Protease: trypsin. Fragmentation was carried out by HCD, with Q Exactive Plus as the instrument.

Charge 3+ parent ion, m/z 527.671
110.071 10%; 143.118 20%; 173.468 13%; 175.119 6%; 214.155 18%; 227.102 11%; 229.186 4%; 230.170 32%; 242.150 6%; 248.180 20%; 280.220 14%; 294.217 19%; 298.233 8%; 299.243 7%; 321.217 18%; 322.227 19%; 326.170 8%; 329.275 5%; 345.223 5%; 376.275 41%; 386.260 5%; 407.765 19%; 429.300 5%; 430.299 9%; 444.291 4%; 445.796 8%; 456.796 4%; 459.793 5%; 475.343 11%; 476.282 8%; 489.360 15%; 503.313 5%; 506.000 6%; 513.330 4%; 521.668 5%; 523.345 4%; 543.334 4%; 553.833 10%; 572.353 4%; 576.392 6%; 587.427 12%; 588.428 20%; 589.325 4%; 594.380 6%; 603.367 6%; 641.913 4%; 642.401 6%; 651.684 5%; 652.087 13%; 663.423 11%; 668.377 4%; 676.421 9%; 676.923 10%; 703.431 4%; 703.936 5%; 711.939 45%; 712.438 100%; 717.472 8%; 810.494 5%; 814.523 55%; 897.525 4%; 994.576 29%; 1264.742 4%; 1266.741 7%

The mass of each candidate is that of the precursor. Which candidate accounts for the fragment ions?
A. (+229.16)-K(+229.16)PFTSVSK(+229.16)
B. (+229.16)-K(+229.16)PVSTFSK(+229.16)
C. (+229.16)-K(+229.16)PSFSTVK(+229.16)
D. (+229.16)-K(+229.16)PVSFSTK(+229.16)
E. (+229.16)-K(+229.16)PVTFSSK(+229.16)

The answer is C, (+229.16)-K(+229.16)PSFSTVK(+229.16).

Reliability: secure, 99%
Assigned peaks: whole tag at 230.170, b1++ at 294.217, y1+ at 376.275, b3++ at 386.260, b4++ at 459.793, y2+ at 475.343, b5++ at 503.313, precursor-H2O+++ at 521.668, b6++ at 553.833, y3+ at 576.392, b1+ at 587.427, b7++ at 603.367, y4+ at 663.423, y5+ at 810.494, y6+ at 897.525, y7+ at 994.576